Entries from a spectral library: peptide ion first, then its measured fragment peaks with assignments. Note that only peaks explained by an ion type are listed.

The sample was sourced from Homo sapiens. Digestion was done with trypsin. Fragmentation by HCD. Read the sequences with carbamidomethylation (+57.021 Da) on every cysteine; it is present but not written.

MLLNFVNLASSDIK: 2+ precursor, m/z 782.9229
120.081 65 immonium F
129.102 28 y1-H2O
130.086 26 y1-NH3
147.113 101 y1
200.140 31 internal LN-CO
214.117 21 internal VN
217.137 999 a2
228.134 204 internal LN
234.124 35 internal NF-CO
245.131 510 b2
260.196 239 y2
262.119 56 internal NF
290.097 38 internal SSD
299.172 41 internal NLA
341.219 33 internal LLN
358.215 129 b3
361.186 43 internal NFV
455.232 43 b4-NH3
462.254 58 y4
472.257 47 b4
549.287 300 y5
602.303 46 b5-NH3
619.326 35 b5
620.325 309 y6
733.408 44 y7
847.449 427 y8
946.517 470 y9
1093.587 239 y10
1190.619 39 b11
1207.642 261 y11
1320.716 111 y12
Probability correct: 0.99

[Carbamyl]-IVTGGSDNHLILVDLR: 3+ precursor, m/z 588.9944
129.103 796 a1
157.098 671 b1
173.130 77 internal VT-CO
175.120 117 y1
185.166 175 internal LV-CO
201.125 78 internal VT
213.161 97 internal LV
256.167 232 b2
288.205 999 y2
403.231 47 y3
502.304 40 y4
615.385 138 y5
704.877 159 y13++
728.476 198 y6
746.899 47 y14-NH3++
747.400 81 y14-NH3++ M+1
755.409 236 y14++
755.910 377 y14++ M+1
787.418 44 b15-NH3++
804.951 160 y15++
841.549 132 y7
Probability correct: 0.99

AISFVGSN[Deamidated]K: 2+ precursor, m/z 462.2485
120.082 93 immonium F
129.103 214 y1-H2O
130.087 121 y1-NH3
147.114 210 y1
157.100 25 internal VG
157.135 999 a2
173.130 97 internal IS-CO
183.114 21 internal IS-H2O
185.130 222 b2
201.125 42 internal IS
207.114 137 internal SF-CO
235.109 112 internal SF
244.131 26 y5-H2O++
244.167 56 a3
254.151 83 b3-H2O
262.141 72 y2
272.161 44 b3
334.179 33 internal SFV
349.174 68 y3
359.158 47 internal VGSN[Deamidated]
388.184 43 y4-H2O
406.196 230 y4
505.265 175 y5
652.334 65 y6
721.354 30 y7-H2O
739.366 471 y7
Probability correct: 0.99

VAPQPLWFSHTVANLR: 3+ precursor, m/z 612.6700
101.072 137 immonium Q
110.072 218 immonium H
120.081 283 immonium F
143.118 374 a2
159.092 414 immonium W
171.114 178 b2
175.120 287 y1
183.150 473 internal PL-CO
198.124 480 internal PQ-CO
201.124 142 internal TV
211.145 444 internal PL
226.119 999 internal PQ
288.204 129 y2
397.224 279 y7-NH3++
440.244 112 y8-H2O++
449.249 121 y8++
473.284 252 y4
522.783 107 y9++
572.355 293 y5
606.819 118 y10-H2O++
607.313 198 y10-NH3++
615.823 291 y10++
672.368 130 y11++
673.401 484 y6
720.891 378 y12++
776.410 103 y13-NH3++
810.459 361 y7
879.481 118 y8-H2O
897.492 632 y8
1044.559 570 y9
1230.643 239 y10
Probability correct: 0.99